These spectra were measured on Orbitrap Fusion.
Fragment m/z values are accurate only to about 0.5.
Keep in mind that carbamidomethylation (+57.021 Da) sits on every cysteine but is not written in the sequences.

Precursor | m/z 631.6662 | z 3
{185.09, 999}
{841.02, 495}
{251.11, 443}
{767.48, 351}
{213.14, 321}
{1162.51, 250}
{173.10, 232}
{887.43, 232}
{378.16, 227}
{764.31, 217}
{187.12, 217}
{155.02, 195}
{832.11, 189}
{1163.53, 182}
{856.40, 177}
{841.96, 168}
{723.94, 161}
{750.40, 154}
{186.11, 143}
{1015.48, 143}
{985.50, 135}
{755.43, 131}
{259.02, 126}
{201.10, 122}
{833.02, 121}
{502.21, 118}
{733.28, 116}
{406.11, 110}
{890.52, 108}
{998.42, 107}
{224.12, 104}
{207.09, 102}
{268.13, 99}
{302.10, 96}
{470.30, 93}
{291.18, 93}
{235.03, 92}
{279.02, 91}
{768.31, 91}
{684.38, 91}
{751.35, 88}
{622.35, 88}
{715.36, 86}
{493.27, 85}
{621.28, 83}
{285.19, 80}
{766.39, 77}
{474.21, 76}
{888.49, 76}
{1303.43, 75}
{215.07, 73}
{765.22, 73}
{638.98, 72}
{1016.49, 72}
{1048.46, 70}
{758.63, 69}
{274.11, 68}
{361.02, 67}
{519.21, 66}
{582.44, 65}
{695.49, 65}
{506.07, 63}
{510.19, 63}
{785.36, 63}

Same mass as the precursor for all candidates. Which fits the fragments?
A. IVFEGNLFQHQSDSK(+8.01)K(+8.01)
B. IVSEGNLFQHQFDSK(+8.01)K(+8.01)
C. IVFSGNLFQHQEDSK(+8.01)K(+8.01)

C.

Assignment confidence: 0.99
Annotation: 155.02 [y1+], 291.18 [y2+], 378.16 [y3+], 493.27 [y4+], 622.35 [y5+], 750.40 [y6+], 887.43 [y7+], 1015.48 [y8+], 1162.51 [y9+], 695.49 [y11++], 723.94 [y12++], 767.48 [y13++], 841.02 [y14++], 890.52 [y15++], 213.14 [b2+], 224.12 [b4++], 274.11 [y2-NH3+], 733.28 [y6-NH3+], 998.42 [y8-NH3+], 832.11 [y14-H2O++], 185.09 [a2+], 751.35 [y6+ isotope], 888.49 [y7+ isotope], 1016.49 [y8+ isotope], 1163.53 [y9+ isotope]